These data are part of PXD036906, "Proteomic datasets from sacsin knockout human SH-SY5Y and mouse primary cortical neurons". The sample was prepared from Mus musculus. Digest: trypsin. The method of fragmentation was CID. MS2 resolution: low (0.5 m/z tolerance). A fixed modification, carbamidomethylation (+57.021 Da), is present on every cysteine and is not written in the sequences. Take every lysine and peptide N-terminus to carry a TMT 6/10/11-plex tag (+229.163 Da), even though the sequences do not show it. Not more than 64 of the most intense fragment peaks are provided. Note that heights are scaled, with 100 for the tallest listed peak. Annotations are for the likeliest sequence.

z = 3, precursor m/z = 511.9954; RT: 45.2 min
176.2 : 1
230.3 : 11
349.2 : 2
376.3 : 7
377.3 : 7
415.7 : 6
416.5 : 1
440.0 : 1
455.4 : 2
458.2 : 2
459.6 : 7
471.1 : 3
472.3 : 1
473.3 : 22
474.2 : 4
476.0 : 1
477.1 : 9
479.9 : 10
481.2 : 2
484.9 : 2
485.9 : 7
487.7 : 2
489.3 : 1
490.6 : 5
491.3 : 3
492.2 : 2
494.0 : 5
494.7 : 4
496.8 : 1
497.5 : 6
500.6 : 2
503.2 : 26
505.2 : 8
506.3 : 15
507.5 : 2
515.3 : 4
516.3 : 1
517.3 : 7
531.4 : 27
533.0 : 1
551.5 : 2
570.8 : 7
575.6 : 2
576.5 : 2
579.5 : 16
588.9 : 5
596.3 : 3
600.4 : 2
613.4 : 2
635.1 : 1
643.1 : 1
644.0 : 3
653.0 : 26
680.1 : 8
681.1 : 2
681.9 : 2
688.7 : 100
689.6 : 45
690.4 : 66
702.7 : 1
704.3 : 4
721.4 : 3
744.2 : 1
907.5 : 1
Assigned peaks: [(376.3, "y1 +K"), (473.3, "y2 +P"), (415.7, "y3(2+) +K"), (479.9, "y4(2+) +Q"), (515.3, "y5(2+) +A"), (579.5, "y6(2+) +Q"), (377.3, "b1 +F"), (505.2, "b2 +Q"), (576.5, "b3 +A"), (704.3, "b4 +Q"), (531.4, "b5(2+) +K"), (349.2, "a1"), (477.1, "a2"), (506.3, "parent-H2O(3+)"), (474.2, "y2+i")]
ID: FQAQKPK
Assignment confidence: 0.99
Modifications: only the fixed ones | Monoisotopic mass: 1532.9647 Da | Bonds covered: 6 of 6 | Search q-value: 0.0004 | Source protein: Leydig cell tumor 10 kDa protein homolog (D8Ertd738e, Q8R1F0) | Residues the ladder does not order: none